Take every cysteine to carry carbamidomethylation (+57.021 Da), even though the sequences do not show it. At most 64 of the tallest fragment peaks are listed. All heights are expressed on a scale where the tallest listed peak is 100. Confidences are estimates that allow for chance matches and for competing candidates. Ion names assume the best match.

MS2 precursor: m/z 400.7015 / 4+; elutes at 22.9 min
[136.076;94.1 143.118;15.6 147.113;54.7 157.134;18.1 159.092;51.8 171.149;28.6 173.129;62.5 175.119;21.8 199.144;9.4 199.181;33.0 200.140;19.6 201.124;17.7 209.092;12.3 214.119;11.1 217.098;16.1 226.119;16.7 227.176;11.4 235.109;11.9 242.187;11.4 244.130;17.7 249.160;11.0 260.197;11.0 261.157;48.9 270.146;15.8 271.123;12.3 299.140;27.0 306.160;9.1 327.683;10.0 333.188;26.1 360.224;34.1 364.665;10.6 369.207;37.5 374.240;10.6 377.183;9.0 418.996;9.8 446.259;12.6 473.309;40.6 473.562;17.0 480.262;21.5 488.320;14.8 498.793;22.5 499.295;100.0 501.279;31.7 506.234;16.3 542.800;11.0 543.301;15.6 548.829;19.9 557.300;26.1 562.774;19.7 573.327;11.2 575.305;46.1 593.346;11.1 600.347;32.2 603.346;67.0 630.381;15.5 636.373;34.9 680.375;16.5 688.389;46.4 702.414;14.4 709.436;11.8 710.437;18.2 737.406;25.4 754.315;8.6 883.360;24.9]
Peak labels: 147.113 = y1, 159.092 = immonium W, 480.262 = y3, 575.305 = y9-H2O++, 593.346 = y4, 680.375 = y5
Best hit: FNGGGHVNHSIFWK [0.90]
Modified residues: none; Molecular formula: C75H102N22O18; Share of listed intensity explained: 13%; Precursor neutral mass: 1598.777 Da; Stretches of unproven order: F1-H9, F12-W13

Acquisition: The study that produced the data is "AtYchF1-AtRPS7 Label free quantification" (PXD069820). Sample: Arabidopsis thaliana. The sample: material: whole seedlings; time: 11 days old. Enzyme used for proteolysis: trypsin. The instrument in this experiment was Orbitrap Fusion Lumos; ions were fragmented by HCD.